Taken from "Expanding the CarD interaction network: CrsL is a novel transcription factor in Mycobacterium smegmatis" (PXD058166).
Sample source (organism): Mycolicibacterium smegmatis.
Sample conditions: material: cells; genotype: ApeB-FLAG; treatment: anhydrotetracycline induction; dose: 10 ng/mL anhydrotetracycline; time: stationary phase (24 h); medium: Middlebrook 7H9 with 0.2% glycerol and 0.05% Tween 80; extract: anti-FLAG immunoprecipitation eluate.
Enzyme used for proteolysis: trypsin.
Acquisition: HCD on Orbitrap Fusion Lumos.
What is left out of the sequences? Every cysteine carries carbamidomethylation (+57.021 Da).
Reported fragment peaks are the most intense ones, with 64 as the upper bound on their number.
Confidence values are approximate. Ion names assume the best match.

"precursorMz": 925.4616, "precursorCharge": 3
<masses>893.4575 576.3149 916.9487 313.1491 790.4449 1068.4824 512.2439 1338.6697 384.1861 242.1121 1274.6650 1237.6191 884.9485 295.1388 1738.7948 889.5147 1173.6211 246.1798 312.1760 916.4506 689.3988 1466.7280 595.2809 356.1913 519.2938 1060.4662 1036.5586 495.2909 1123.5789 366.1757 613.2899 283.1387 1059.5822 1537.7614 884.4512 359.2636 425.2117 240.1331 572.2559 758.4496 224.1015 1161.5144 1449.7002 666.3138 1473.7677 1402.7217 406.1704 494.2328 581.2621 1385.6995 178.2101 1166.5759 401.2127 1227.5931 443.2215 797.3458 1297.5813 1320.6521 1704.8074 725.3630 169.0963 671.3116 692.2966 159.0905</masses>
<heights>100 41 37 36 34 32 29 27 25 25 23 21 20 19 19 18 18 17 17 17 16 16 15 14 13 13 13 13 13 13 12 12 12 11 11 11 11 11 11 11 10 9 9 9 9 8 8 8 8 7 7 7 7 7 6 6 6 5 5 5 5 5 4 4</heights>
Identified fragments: 312.1760 (y2 +HR) | 1068.4824 (y10) | 1297.5813 (y12 +TQ) | 1738.7948 (y16) | 1166.5759 (y23++) | 443.2215 (b6) | 1036.5586 (b13) | 425.2117 (b6-H2O) | 159.0905 (imm. W)
Top candidate: AAAGATPAAALAVPSWATQPVAAMGDDHR
Confidence in the match: about even
Precursor neutral mass: 2773.363 Da